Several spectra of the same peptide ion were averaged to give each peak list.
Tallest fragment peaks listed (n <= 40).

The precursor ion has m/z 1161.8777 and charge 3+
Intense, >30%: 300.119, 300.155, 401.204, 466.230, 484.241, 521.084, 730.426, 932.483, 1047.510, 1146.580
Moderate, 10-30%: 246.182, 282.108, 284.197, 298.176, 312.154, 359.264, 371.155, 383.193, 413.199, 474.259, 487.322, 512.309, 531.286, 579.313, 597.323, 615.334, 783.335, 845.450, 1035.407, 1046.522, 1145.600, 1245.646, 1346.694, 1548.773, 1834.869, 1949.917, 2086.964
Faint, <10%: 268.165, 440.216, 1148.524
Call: ALDTTLN[Deamidated]GGYQYVHN[Deamidated]GGTASDTVVN[Deamidated]SDGWQIVK (99%)
Mods: deamidation on N7, deamidation on N15 and deamidation on N25
Matched intensity: 65%
Backbone bonds with an ion: 16 of 32
Stretches of unproven order: A1-D3, T5-L6, N7-V13, G16-D21, G28-W29, V32-K33
Peaks accounted for:
246.182	y2
300.155	b3
359.264	y3
383.193	b4-H2O
401.204	b4
484.241	b5-H2O
487.322	y4
597.323	b6-H2O
615.334	b6
730.426	y6
845.450	y7
932.483	y8
1047.510	y9
1146.580	y10
1245.646	y11
1346.694	y12
1834.869	y18
1949.917	y19
2086.964	y20

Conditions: Taxonomy: Escherichia coli. Peptide fragmentation: HCD.